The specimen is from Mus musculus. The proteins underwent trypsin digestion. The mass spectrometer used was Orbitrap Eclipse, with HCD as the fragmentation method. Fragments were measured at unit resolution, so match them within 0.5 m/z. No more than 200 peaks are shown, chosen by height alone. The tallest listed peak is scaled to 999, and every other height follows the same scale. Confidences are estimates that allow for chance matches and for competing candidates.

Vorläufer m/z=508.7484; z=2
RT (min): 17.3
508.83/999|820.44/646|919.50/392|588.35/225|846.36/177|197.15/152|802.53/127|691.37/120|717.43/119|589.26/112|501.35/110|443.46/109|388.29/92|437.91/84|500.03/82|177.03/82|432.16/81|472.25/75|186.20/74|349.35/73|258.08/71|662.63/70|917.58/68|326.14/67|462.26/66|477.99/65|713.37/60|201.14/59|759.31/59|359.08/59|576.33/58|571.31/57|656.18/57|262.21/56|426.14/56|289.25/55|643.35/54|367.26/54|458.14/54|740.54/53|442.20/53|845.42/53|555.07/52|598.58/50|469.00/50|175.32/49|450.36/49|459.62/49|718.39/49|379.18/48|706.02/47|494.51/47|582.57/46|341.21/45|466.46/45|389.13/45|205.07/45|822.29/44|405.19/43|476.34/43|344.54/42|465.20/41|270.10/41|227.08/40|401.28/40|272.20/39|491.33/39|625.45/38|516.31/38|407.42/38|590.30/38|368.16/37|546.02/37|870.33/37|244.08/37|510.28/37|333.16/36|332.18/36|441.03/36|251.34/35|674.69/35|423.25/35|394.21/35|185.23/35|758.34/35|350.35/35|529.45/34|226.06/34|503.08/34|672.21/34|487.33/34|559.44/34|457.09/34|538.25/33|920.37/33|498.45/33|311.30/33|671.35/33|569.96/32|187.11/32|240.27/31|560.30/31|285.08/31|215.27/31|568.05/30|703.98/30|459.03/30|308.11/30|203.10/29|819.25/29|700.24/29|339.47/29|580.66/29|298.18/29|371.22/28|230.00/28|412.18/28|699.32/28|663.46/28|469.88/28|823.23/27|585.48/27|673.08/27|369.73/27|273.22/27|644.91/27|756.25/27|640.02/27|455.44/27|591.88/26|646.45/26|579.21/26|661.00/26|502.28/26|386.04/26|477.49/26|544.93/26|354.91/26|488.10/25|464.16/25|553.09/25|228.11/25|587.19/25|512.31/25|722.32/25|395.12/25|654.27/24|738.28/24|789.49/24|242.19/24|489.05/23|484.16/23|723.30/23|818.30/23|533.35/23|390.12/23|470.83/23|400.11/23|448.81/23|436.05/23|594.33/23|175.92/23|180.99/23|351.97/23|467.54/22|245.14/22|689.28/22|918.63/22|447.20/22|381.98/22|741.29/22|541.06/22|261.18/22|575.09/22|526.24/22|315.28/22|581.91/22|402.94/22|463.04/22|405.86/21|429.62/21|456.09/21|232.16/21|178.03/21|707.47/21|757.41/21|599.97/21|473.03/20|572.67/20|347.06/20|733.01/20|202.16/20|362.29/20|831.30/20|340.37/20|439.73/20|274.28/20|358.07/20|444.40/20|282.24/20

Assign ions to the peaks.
[(262.21, "y2 +DK"), (349.35, "y3 +S"), (462.26, "y4 +I"), (576.33, "y5 +N"), (691.37, "y6 +D"), (820.44, "y7 +E"), (919.50, "y8 +V"), (197.15, "b2 +PV"), (326.14, "b3 +E"), (423.25, "b4-H2O"), (298.18, "a3"), (500.03, "precursor-H2O^2+"), (920.37, "y8 isotope")]

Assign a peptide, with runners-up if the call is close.
1. PVEDNISDK (prob. 0.99)